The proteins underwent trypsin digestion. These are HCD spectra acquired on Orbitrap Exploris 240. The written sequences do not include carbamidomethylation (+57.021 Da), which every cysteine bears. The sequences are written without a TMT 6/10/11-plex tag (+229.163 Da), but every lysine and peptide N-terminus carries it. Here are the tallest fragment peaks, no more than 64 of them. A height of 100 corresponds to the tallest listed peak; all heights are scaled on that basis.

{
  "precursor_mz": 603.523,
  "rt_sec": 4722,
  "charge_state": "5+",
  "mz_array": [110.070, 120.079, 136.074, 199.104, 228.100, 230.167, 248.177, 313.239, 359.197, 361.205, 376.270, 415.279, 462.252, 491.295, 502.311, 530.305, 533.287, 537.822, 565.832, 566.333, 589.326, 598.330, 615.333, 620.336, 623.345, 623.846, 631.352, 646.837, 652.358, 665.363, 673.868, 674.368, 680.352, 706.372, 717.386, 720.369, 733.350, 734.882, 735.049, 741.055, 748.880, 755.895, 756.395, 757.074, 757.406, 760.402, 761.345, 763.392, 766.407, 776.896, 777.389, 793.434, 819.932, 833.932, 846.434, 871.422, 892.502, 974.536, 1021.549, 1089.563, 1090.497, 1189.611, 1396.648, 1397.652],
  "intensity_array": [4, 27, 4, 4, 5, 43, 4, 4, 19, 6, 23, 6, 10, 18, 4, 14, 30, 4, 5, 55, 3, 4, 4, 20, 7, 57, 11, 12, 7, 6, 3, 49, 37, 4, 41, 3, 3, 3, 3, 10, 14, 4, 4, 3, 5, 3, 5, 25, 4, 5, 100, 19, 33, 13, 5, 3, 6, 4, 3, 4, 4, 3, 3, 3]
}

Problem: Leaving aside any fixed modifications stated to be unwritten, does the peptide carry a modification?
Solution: Yes, it carries deamidation on N15.

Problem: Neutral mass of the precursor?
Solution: Mass (neutral) 3012.579 Da, computed as (m/z − 1.00728) × 5.

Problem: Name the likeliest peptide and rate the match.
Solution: MTAFIVERDFGGITN(deam)GKPEDK
Reliability: 98%
Alternatives: n/a

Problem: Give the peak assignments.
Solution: 777.39 (b12++) | 623.85 (y7++) | 566.33 (y6++) | 674.37 (y8++) | 230.17 (tag ion) | 717.39 (y4+) | 680.35 (b4+) | 533.29 (b3+) | 120.08 (imm F) | 376.27 (y1+) | 620.34 (y3+) | 359.20 (y4++) | 793.43 (b5+) | 491.30 (y2+) | 530.31 (int N(deam)GK) | 748.88 (b11++) | 833.93 (b13++) | 646.84 (b9++) | 631.35 (int TN(deam)GK) | 462.25 (b2+) | 741.06 (y16+++) | 652.36 (a4+) | 415.28 (int GK) | 892.50 (b6+) | 361.21 (b1+) | 665.36 (y8-H2O++) | 615.33 (y7-NH3++) | 766.41 (b17+++) | 537.82 (y5++) | 720.37 (b10++) | 589.33 (b8++) | 1021.55 (b7+)

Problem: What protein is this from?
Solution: Complex I assembly factor ACAD9, mitochondrial (Acad9, Q8JZN5), residues 246 to 266.

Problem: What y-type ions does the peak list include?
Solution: y1, y2, y3, y4, y5, y6, y7, y8 and y16.

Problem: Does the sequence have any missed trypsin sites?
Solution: Yes; the enzyme missed 1, after R8.

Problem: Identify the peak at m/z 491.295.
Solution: The peak at m/z 491.295 is y2+: the last 2 residues (DK), charge 1+.